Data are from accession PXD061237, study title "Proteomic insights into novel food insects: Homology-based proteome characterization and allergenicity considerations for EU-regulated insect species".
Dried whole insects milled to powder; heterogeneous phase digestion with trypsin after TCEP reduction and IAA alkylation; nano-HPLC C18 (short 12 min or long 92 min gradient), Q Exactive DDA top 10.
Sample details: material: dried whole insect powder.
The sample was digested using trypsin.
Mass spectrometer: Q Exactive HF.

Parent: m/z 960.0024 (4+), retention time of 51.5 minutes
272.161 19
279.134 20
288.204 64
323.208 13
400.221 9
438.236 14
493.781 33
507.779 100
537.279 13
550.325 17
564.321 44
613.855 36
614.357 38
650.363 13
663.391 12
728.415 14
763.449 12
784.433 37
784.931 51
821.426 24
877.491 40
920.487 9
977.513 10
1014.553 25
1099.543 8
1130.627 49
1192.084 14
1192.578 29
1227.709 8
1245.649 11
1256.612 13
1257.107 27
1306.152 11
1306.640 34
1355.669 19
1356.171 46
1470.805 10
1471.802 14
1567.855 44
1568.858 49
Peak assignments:
y2 +LR: 288.204
y7: 821.426
y8 +V: 920.487
y10 +PL: 1130.627
y11 +D: 1245.649
y13 +PK: 1470.805
y14 +P: 1567.855
y14²⁺: 784.433
y21²⁺: 1192.084
y22²⁺ +E: 1256.612
y24²⁺ +VV: 1355.669
b2 +[+57.0215]-TL: 272.161
b3 +Q: 400.221
b4 +H: 537.279
b5 +L: 650.363
b6 +I: 763.449
b7 +N: 877.491
b8 +H: 1014.553
b8²⁺: 507.779
b9²⁺ +I: 564.321
b10²⁺ +V: 613.855
b11²⁺ +V: 663.391
PPK internal: 323.208
PPKD internal: 438.236
b10²⁺ 13C: 614.357
y14²⁺ 13C: 784.931
y21²⁺ 13C: 1192.578
y22²⁺ 13C: 1257.107
y24²⁺ 13C: 1356.171
y13 13C: 1471.802
y14 13C: 1568.858
Best hit: [+57.0215]-TLQHLINHIVVEGEEDEQQPPKDPLVSMVTDLR
Confidence: likely, 65%
Neutral mass: 3835.980 Da